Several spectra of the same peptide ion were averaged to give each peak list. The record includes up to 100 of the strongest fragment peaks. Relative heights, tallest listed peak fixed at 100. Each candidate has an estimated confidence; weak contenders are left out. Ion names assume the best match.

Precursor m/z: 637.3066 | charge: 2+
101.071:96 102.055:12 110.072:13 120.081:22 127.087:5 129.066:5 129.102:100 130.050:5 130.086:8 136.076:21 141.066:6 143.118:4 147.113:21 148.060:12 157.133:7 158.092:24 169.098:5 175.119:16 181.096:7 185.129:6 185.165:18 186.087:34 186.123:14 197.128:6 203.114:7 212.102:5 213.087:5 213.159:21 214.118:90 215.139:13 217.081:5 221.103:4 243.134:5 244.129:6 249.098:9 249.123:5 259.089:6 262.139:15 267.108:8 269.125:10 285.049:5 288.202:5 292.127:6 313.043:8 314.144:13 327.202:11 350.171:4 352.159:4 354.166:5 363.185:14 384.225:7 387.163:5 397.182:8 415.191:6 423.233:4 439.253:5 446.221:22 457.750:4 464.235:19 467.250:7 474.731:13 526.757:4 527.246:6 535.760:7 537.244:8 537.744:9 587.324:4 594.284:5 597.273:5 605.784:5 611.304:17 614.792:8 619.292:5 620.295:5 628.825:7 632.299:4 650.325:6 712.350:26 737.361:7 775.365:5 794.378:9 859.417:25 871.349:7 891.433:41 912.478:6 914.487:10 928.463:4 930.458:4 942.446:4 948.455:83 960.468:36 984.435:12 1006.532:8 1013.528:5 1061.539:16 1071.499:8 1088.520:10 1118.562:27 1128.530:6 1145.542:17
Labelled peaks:
129.102 → y1-H2O
101.071 → a1
960.468 → y8
186.087 → b2
712.350 → y6
859.417 → y7
158.092 → a2
446.221 → y4-H2O
120.081 → F immonium
147.113 → y1
464.235 → y4
1145.542 → y10
611.304 → y5
262.139 → y2
363.185 → y3
314.144 → b3
1088.520 → y9
1071.499 → y9-NH3
130.086 → y1-NH3
397.182 → b4-H2O
535.760 → y9-H2O 2+
244.129 → y2-H2O
415.191 → b4
1128.530 → y10-NH3
594.284 → y5-NH3
129.066 → b1
942.446 → y8-H2O
350.171 → int(TFT)
Best match: [Carbamidomethyl]-AGQTFTFTTDK (very high)
Modifications: carbamidomethylation on the N-terminus; Calculated monoisotopic mass: 1272.5986 Da; Explained intensity: 43%; Source protein: Pyruvate kinase I (pykF, P0AD61); Residues: 87-97

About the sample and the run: Species sampled: Escherichia coli. Frag. method: HCD.